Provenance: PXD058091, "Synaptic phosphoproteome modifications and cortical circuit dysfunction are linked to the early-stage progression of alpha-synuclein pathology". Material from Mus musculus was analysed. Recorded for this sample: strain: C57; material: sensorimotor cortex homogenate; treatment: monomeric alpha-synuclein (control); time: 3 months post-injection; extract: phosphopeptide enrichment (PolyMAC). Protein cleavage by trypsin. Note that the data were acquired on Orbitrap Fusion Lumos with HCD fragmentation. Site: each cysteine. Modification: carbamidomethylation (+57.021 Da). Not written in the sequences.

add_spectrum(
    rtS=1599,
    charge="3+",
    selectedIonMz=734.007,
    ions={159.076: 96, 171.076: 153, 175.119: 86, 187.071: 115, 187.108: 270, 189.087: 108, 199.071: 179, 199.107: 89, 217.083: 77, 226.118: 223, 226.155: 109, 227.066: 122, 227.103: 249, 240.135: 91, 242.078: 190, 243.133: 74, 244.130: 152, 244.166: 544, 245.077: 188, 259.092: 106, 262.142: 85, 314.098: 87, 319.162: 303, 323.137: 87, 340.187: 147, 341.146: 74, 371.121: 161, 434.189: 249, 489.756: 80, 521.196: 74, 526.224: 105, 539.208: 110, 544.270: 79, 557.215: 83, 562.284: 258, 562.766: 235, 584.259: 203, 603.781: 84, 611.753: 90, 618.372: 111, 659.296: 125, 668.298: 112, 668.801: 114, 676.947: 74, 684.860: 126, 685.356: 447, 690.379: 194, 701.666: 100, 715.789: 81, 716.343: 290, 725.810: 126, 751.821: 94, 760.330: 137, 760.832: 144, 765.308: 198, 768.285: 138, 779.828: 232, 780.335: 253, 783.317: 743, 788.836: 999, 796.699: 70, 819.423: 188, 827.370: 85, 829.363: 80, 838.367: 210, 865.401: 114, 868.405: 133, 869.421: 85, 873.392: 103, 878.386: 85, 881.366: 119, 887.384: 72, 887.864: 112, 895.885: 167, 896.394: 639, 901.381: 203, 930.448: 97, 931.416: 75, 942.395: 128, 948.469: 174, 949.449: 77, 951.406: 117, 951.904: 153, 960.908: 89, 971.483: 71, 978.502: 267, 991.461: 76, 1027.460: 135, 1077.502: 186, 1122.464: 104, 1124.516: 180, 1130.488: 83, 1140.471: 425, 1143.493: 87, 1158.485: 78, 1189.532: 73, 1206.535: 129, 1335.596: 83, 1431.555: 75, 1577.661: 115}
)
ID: IKQHLENDPGS[Phospho]NEDADIPK - 0.60
Interpreted peaks:
y2-H2O	226.155
y2	244.166
b8++	489.756
y11-H3PO4++	562.766
y11++	611.753
b16-H3PO4++	873.392
b8	978.502
y11-H3PO4	1124.516